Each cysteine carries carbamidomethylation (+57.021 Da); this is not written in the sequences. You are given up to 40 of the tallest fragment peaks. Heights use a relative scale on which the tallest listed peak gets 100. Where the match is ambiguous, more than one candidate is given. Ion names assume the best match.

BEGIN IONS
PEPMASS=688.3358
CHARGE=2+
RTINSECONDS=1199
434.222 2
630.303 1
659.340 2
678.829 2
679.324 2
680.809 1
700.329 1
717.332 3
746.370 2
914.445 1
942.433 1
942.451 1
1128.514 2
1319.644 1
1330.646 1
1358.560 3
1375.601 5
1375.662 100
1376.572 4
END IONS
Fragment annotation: 434.222 is y4+, 659.340 is y6+, 746.370 is y7+, 630.303 is b5+, 717.332 is b6+, 942.451 is b8+, 1128.514 is b10+, 679.324 is precursor-H2O++, 1375.662 is precursor+
Top hit: GREWTSPQGETK (very likely)
Chemical formula: C58H90N18O21
Intensity explained: 85%
Stretches of unproven order: G1-T5, P7-Q8, G9-E10, T11-K12

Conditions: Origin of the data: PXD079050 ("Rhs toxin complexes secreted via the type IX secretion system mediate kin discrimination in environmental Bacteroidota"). Sample origin: Chryseobacterium nematophagum. Recorded for this sample: material: culture supernatant (secreted proteins); time: overnight culture; extract: TCA precipitation. Enzyme: trypsin. MS used: timsTOF HT.